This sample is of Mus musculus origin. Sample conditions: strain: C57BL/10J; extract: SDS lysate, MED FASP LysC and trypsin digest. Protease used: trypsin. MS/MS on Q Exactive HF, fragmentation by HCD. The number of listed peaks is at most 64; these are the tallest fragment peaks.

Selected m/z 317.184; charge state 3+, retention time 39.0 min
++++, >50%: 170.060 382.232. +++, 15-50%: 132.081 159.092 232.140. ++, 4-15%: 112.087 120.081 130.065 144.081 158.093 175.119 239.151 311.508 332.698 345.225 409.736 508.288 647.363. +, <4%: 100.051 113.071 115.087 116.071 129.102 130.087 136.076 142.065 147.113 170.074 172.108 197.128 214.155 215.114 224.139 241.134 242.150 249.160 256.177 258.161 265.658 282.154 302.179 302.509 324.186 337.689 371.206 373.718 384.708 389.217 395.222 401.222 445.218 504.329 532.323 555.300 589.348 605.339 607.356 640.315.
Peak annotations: 175.12 is y1 +R, 232.14 is y2 +G, 345.23 is y3 +I, 508.29 is y4 +Y, 332.70 is y5++ +R, 382.23 is y6++ +V, 158.09 is y1-NH3, 215.11 is y2-NH3, 647.36 is y5-NH3, 324.19 is y5-NH3++, 373.72 is y6-NH3++, 258.16 is a2, 311.51 is precursor-NH3+++, 256.18 is internal-VR, 532.32 is internal-VRYI, 112.09 is imm(R-NH3), 136.08 is imm(Y), 159.09 is imm(W)
Possible sequences: {"WVRYIGR": "near certain"}
Elemental formula: C45H68N14O9
Species: Mus musculus
Order not fixed by the main ion series: none